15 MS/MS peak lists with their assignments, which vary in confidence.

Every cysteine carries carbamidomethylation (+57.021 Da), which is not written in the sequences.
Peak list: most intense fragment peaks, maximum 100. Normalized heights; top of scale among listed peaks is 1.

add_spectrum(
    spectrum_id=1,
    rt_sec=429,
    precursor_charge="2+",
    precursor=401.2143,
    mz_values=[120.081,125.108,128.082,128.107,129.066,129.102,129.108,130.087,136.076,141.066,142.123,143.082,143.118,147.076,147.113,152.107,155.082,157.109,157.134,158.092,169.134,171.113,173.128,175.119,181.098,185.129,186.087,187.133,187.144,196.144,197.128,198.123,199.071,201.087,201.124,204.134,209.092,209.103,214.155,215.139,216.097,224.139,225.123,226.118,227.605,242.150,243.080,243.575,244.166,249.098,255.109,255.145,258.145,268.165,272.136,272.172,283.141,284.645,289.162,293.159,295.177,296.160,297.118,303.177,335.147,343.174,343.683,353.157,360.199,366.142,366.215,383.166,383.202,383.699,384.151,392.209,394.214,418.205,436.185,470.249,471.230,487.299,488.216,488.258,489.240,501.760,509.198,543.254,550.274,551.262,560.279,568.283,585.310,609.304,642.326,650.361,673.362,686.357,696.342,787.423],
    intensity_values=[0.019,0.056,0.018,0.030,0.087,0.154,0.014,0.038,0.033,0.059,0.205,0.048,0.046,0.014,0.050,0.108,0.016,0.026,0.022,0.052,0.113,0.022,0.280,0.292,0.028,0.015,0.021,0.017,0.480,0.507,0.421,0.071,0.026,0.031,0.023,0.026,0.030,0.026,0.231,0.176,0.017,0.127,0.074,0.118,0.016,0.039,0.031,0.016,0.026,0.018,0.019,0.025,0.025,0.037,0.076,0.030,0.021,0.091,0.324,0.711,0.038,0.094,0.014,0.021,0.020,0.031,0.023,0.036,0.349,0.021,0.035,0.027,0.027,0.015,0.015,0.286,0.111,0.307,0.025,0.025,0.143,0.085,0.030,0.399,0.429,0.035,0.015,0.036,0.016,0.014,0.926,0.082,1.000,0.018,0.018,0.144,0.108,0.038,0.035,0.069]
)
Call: QLAAENR
Confidence: 0.95
Theoretical neutral mass: 800.4141 Da; Precursor mass error: -0.0 ppm; Species: Homo sapiens
Fragment assignments: 560.28 is y5+, 489.24 is y4+, 289.16 is y2+, 418.21 is y3+, 175.12 is y1+, 392.21 is parent-H2O++, 214.16 is a2+, 471.23 is y4-H2O+, 224.14 is b2-H2O+, 673.36 is y6+, 296.16 is b3-NH3+, 272.14 is y2-NH3+, 225.12 is b2-NH3+, 158.09 is y1-NH3+, 242.15 is b2+, 295.18 is b3-H2O+, 543.25 is y5-NH3+, 366.22 is b4-H2O+, 157.11 is y1-H2O+, 609.30 is b6-H2O+

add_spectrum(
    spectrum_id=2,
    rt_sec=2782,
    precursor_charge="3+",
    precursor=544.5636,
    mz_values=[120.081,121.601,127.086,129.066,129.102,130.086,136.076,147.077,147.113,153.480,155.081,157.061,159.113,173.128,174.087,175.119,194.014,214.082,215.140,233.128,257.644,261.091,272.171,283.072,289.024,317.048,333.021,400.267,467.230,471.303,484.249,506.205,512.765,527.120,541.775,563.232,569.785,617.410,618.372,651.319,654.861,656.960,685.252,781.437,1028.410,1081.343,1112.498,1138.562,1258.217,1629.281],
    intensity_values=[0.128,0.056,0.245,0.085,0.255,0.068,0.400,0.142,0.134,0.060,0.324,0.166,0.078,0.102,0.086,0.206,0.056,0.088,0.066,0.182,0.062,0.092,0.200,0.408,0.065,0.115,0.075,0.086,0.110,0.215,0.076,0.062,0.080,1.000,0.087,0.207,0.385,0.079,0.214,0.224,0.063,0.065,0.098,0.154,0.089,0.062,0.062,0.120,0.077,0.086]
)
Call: not identified

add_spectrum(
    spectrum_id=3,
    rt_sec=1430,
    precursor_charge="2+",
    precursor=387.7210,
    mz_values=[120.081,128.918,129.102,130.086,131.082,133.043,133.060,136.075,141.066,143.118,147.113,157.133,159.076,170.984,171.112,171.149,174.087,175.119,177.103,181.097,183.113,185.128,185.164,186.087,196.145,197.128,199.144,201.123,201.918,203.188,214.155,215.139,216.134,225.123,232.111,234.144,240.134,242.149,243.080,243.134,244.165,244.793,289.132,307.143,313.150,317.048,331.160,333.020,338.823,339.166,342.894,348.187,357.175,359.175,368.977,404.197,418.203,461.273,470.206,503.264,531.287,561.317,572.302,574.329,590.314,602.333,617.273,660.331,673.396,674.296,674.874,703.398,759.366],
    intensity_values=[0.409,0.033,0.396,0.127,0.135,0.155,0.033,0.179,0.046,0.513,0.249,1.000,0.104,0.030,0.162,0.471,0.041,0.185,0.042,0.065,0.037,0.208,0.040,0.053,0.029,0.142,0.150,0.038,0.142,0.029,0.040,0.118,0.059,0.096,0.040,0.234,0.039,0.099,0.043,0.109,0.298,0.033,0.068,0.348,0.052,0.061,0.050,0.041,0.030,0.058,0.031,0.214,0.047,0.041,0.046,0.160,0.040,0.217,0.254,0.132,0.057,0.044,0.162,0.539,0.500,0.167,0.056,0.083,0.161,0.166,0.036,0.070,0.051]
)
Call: ALELNSK
Confidence: 0.98
Theoretical neutral mass: 773.4283 Da; Precursor mass error: -1.1 ppm; Species: Homo sapiens
Fragment assignments: 157.13 is a2+, 590.31 is y5+, 129.10 is y1-H2O+, 147.11 is y1+, 234.14 is y2+, 461.27 is y4+, 348.19 is y3+, 185.13 is b2+, 572.30 is y5-H2O+, 130.09 is y1-NH3+, 703.40 is y6+, 216.13 is y2-H2O+, 339.17 is int(ELN-H2O), 331.16 is y3-NH3+, 357.18 is int(ELN)

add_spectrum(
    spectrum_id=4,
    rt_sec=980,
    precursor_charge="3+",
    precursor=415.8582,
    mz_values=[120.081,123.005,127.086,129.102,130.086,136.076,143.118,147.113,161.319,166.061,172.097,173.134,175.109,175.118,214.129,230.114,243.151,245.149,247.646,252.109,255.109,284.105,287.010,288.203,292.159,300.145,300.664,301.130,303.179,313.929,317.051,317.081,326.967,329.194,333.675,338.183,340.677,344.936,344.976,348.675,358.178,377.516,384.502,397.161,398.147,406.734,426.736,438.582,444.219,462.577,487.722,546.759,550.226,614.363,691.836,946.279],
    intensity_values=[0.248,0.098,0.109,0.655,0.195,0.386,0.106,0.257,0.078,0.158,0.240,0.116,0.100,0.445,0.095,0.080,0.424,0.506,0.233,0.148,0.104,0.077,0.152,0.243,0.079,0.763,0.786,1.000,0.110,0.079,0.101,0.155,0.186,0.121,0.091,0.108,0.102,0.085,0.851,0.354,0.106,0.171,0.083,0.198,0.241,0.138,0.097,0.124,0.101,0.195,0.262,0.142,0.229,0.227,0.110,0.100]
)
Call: DRYDSDRYR
Confidence: 0.85
Theoretical neutral mass: 1244.5534 Da; Precursor mass error: -0.5 ppm; Species: Homo sapiens
Fragment assignments: 175.12 is y1+, 136.08 is Imm-Y, 348.68 is y5++, 487.72 is y7++, 247.65 is y3++, 550.23 is b4+, 377.52 is y8+++, 338.18 is y2+, 255.11 is b2-NH3+

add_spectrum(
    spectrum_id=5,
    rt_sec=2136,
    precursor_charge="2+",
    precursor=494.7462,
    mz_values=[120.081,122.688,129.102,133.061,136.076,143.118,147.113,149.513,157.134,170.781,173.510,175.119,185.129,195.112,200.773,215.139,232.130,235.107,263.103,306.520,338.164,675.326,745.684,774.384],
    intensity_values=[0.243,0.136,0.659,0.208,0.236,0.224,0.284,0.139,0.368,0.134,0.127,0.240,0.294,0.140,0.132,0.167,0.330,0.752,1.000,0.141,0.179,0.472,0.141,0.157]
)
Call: no confident match

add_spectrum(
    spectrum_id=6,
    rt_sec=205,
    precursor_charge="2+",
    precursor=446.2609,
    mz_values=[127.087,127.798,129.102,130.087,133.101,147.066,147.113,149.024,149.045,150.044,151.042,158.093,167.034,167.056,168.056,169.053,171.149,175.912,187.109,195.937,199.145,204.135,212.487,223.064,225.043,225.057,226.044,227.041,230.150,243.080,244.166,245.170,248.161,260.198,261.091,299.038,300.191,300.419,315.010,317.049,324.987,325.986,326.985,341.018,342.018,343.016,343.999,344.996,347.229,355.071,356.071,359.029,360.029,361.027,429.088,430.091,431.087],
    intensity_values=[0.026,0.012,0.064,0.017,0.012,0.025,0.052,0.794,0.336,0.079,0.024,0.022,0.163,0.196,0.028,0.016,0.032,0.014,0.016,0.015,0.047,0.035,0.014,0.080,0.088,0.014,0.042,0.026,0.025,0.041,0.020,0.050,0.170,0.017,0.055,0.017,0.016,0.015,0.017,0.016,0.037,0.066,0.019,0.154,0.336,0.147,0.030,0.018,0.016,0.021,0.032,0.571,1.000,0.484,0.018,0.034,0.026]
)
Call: unknown

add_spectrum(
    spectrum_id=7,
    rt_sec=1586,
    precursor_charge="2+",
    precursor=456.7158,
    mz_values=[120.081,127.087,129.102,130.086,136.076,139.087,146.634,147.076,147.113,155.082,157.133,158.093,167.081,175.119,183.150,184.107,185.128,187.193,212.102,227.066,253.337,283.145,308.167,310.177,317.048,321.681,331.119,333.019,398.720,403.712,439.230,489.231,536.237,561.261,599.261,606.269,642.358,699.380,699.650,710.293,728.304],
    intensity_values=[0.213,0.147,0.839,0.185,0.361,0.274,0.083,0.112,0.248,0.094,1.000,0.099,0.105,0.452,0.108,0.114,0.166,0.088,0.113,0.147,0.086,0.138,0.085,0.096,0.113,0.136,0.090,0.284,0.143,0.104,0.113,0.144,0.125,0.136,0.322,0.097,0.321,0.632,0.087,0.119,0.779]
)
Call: AIECYTR
Confidence: 0.70
Fragment assignments: 157.13 is a2+, 728.30 is y5+, 175.12 is y1+, 136.08 is Imm-Y, 599.26 is y4+, 185.13 is b2+, 710.29 is y5-H2O+, 439.23 is y3+, 158.09 is y1-NH3+

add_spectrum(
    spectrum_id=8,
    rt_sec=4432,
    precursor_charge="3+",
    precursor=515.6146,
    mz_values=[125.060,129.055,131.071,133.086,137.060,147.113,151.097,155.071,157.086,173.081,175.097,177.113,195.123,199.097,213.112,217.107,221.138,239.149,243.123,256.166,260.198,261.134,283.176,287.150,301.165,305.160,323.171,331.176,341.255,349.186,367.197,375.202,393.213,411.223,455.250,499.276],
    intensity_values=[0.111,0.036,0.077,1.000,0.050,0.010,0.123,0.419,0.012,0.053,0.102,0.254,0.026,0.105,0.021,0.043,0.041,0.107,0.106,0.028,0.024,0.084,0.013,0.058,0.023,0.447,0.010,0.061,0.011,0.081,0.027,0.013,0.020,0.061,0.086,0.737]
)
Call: not identified

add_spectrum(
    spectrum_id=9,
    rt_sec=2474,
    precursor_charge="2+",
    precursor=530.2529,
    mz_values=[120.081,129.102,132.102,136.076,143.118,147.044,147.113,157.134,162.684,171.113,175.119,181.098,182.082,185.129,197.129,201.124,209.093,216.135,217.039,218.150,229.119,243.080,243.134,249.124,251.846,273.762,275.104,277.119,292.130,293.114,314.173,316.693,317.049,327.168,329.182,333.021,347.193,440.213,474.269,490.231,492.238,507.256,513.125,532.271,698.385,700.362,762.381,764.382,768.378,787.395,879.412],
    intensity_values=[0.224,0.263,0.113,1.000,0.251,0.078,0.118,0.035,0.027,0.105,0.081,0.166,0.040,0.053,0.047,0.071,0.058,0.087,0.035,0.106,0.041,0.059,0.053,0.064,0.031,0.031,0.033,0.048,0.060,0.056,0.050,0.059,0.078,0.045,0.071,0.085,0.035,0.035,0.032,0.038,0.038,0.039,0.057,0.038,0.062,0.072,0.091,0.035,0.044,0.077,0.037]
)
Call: unidentified

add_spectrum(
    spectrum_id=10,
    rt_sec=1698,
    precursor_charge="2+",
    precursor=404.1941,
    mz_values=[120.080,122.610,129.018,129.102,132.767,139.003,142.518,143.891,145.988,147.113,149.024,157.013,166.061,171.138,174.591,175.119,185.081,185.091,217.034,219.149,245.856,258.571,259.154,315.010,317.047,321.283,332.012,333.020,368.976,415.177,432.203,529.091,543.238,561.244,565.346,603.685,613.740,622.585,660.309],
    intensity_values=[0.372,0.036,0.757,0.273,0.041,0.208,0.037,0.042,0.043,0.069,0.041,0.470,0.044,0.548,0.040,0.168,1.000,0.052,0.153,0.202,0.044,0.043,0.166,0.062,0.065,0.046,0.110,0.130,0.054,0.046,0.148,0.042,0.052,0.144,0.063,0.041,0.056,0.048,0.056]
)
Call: no peptide assigned

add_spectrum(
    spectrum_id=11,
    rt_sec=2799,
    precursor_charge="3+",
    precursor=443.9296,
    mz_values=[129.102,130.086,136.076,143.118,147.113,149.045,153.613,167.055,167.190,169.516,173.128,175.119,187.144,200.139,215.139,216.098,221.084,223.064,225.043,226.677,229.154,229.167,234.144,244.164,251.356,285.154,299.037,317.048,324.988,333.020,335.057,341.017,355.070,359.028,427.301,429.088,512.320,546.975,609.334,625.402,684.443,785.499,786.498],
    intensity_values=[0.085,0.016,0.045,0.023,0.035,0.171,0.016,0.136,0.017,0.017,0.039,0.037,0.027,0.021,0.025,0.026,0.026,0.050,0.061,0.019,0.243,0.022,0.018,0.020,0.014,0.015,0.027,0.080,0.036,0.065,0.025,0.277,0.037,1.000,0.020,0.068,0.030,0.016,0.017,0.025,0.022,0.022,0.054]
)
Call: no peptide assigned

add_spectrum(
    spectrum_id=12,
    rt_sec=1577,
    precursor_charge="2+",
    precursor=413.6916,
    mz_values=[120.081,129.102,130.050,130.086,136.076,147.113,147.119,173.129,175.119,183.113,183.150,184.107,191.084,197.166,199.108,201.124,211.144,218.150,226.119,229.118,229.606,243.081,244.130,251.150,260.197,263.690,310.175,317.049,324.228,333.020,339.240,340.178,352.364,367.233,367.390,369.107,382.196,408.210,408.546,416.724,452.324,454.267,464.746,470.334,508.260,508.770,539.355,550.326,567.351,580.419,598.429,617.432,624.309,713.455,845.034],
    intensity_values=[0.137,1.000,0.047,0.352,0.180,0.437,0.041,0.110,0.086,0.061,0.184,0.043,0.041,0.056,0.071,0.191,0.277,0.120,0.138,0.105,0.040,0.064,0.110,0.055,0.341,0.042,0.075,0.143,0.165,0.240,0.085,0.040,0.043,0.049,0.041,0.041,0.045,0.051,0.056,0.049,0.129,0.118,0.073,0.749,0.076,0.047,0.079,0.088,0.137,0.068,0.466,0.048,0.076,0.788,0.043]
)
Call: unidentified

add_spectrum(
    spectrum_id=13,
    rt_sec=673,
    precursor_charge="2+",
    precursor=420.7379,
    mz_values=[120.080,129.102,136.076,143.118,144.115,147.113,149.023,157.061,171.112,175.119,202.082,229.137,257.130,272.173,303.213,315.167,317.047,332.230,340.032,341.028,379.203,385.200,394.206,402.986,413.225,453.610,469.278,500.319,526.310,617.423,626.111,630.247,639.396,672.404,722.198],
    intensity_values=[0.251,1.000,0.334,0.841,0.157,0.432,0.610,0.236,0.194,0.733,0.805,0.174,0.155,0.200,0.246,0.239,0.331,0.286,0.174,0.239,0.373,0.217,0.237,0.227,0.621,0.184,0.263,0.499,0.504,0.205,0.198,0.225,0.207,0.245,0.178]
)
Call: SNLITHR
Confidence: 0.40
Fragment assignments: 202.08 is b2+, 175.12 is y1+, 413.23 is y3+, 526.31 is y4+, 315.17 is b3+, 639.40 is y5+

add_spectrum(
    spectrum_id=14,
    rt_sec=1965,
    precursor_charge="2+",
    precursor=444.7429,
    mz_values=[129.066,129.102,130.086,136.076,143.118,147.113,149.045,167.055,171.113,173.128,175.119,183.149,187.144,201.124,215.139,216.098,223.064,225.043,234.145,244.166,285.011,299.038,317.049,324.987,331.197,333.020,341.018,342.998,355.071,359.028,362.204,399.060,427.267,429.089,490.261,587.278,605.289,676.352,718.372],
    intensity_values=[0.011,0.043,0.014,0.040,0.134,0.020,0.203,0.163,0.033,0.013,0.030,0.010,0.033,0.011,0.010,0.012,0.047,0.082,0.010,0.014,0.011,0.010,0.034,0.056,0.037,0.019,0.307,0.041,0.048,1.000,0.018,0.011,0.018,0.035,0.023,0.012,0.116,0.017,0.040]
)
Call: AVLDVTDR
Confidence: 0.75
Fragment assignments: 143.12 is a2+, 605.29 is y5+, 718.37 is y6+, 171.11 is b2+, 175.12 is y1+, 490.26 is y4+, 587.28 is y5-H2O+

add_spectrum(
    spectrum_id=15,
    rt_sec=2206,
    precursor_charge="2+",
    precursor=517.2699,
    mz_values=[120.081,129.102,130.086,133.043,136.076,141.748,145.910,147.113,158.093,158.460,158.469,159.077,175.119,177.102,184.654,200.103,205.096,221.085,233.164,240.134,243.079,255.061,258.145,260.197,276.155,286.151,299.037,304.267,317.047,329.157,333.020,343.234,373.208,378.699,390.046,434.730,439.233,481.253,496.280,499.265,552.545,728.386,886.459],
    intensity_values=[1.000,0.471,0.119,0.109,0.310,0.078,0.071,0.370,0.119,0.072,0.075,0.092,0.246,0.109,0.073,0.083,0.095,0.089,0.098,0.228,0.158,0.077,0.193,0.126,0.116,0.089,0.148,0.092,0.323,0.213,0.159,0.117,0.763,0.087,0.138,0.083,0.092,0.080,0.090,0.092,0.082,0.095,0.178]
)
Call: FGTGGAAVPEK
Confidence: 0.90
Theoretical neutral mass: 1032.5240 Da; Precursor mass error: +1.2 ppm; Species: Homo sapiens
Fragment assignments: 120.08 is Imm-F, 373.21 is y3+, 129.10 is y1-H2O+, 147.11 is y1+, 258.15 is y2-H2O+, 886.46 is y10+, 130.09 is y1-NH3+, 276.16 is y2+, 177.10 is a2+, 205.10 is b2+, 728.39 is y8+, 159.08 is int(GT), 434.73 is y10-H2O++, 200.10 is int(GAA)

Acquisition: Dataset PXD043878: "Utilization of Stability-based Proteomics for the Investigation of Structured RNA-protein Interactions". Sample from Homo sapiens. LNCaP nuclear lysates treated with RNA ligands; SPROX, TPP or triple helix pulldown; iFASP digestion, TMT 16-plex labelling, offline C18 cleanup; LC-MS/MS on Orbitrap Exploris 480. The sample: strain: LNCaP; material: nuclear lysate. The digest was prepared with trypsin. Mass spectrometer: Orbitrap Exploris 480. Fragmentation method: HCD.